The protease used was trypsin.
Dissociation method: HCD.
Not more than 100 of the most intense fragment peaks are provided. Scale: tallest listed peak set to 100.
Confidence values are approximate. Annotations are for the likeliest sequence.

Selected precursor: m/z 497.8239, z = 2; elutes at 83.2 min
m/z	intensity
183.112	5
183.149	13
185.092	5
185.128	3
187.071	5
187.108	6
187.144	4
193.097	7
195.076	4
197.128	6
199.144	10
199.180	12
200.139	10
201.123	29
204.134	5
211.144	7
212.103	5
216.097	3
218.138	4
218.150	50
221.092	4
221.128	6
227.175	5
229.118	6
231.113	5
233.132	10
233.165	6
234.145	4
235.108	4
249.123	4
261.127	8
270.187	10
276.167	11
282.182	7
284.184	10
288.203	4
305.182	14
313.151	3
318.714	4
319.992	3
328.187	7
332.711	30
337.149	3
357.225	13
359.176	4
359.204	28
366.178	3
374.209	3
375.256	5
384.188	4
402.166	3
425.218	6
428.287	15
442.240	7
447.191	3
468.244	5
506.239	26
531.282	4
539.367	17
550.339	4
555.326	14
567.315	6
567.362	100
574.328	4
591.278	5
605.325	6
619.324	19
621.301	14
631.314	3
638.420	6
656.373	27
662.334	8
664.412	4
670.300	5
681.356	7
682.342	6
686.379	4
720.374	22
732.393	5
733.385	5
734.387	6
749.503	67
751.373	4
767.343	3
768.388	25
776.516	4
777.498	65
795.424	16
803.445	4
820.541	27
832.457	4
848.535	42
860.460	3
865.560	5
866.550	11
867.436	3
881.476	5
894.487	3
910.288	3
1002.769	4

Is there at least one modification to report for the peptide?
No modification to report.

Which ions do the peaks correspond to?
y2 +AK 218.150; y4 +PI 428.287; y6 +PI 638.420; b2 +SL 201.123; b3 +R 357.225; b5 +PI 567.362; b5++ 284.184; b6 +P 664.412; b6++ 332.711; b7 +I 777.498; b8 +A 848.535; y2-H2O 200.139; b2-H2O 183.112; b5-NH3 550.339; a5 539.367; a7 749.503; a8 820.541; PIA internal 282.182

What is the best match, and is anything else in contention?
SLRPIPIAK [high, 99%]
Probably co-isolated: AGFTLM[Oxidation]PSR (2+, m/z 498.25): y3 359.204; y4 506.239; y5 619.324; y6 720.374; y7 867.436